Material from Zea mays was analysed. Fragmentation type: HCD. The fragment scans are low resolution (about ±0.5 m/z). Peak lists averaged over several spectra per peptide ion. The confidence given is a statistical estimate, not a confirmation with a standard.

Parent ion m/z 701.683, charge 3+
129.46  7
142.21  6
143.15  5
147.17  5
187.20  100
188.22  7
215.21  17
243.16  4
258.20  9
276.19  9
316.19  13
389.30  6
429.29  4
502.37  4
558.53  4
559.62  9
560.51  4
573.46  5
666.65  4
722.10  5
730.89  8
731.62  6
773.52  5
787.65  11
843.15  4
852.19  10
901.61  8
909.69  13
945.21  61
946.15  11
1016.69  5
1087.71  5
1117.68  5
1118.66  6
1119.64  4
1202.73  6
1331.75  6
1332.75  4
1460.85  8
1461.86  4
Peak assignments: 147.17 = y1+ +K, 276.19 = y2+ +E, 389.30 = y3+ +I, 502.37 = y4+ +L, 573.46 = y5+ +A, 773.52 = y7+ +AE, 1016.69 = y9+ +DK, 1087.71 = y10+ +A, 1202.73 = y11+ +D, 1331.75 = y12+ +E, 666.65 = y12++, 1460.85 = y13+ +E, 730.89 = y13++, 787.65 = y14++ +I, 852.19 = y15++ +E, 909.69 = y16++ +D, 945.21 = y17++ +A, 215.21 = b2+ +TI, 722.10 = y13-H2O++, 843.15 = y15-H2O++, 187.20 = a2+, 258.20 = y2-H2O+ or a3+, 1332.75 = y12+ isotope, 1461.86 = y13+ isotope
Putative IDs: {"TIADEIEEDADKAEALIEK": "high"}
Explained intensity: 75%
Backbone bonds with an ion: 15 of 18
Stretches of unproven order: T1-I2, D11-K12, A13-E14